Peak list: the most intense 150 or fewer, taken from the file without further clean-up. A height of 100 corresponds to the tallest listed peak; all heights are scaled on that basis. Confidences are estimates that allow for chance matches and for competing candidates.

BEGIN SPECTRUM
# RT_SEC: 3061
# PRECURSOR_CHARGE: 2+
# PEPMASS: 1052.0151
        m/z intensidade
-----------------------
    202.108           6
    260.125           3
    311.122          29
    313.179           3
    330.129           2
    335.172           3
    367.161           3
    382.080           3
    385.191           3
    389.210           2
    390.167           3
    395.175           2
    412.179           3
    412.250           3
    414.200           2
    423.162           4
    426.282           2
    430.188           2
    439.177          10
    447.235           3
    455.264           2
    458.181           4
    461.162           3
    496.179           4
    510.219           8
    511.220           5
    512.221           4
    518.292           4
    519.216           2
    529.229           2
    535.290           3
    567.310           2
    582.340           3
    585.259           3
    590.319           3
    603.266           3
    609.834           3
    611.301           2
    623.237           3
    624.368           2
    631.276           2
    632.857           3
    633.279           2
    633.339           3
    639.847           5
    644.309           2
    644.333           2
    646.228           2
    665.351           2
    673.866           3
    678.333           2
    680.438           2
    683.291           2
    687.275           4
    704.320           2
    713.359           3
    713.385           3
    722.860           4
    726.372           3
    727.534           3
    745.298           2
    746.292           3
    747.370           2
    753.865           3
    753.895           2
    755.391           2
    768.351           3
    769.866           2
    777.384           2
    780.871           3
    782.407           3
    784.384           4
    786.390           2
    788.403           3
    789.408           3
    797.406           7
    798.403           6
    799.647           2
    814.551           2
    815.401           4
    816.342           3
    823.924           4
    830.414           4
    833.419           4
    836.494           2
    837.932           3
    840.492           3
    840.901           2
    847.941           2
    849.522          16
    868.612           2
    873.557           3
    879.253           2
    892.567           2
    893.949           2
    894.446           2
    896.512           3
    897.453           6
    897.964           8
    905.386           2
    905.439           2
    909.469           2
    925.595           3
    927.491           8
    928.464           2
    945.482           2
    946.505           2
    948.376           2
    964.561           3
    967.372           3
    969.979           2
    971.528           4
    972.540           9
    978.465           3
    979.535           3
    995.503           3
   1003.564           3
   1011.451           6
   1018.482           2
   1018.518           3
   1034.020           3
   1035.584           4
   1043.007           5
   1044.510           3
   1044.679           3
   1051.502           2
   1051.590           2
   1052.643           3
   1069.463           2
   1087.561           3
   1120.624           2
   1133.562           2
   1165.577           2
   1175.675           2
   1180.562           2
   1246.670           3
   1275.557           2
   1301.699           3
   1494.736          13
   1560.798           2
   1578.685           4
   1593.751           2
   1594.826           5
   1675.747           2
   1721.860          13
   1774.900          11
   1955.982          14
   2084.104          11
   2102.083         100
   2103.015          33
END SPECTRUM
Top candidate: SATLIHLIDATQDDVAGAYE (almost certain)
PTMs: none; Formula: C91H143N23O34; Calculated mass: 2102.0168 Da; Precursor error: -0.5 ppm; Explained intensity: 30%; Bond coverage: 11 of 19; Protein's organism: Caulobacter vibrioides; Observed mass: 2102.016 Da
Peak annotations:
260.13 → b3
311.12 → y2
330.13 → int. DDV
439.18 → y4
510.22 → y5
511.22 → y5+i
518.29 → b10^2
632.86 → b12^2
788.40 → b15-H2O^2
797.41 → b15^2
823.92 → b16-H2O^2
849.52 → b8
964.56 → b9
969.98 → b19-NH3^2
1035.58 → b10
1043.01 → p-H2O^2
1246.67 → b12-H2O
1494.74 → b14
1721.86 → b17
1774.90 → b18-H2O
1955.98 → b19
2103.02 → p

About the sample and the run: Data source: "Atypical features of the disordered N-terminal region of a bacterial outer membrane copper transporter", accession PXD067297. Taxonomy: Caulobacter vibrioides NA1000. Proteins were subjected to digestion with trypsin. The data come from timsTOF Pro.